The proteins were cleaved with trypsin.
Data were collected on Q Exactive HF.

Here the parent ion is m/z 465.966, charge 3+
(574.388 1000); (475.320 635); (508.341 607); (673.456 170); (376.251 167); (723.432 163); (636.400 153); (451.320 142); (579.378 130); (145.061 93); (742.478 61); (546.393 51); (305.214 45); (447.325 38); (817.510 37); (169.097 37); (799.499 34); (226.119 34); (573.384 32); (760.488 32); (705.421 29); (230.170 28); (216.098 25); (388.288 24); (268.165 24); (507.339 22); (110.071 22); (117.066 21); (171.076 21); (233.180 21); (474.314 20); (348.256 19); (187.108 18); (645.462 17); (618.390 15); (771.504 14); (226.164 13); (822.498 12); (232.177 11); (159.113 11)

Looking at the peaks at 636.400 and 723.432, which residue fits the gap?
gap=87.032; residue=serine (S); residue mass=87.032

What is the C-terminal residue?
K (lysine).

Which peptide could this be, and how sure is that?
[TMTpro]-AVVVSGAGK[TMTpro], secure, 99%

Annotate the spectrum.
{"b3": 574.388, "b2": 475.320, "y2": 508.341, "b4": 673.456, "b1": 376.251, "y5": 723.432, "y4": 636.400, "y1": 451.320, "y3": 579.378, "int. SG": 145.061, "b5-H2O": 742.478, "a3": 546.393, "whole tag": 305.214, "a2": 447.325, "b6": 817.510, "int. VS-H2O": 169.097, "b6-H2O": 799.499, "b5": 760.488, "y5-H2O": 705.421, "int. SGA": 216.098, "int. SG-CO": 117.066, "a1": 348.256, "int. VS": 187.108, "a4": 645.462, "y4-H2O": 618.390, "y1++": 226.164, "y6": 822.498, "int. VS-CO": 159.113}

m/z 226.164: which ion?
The annotation at m/z 226.164 is y1++, which stands for the last residue (K), charge 2+.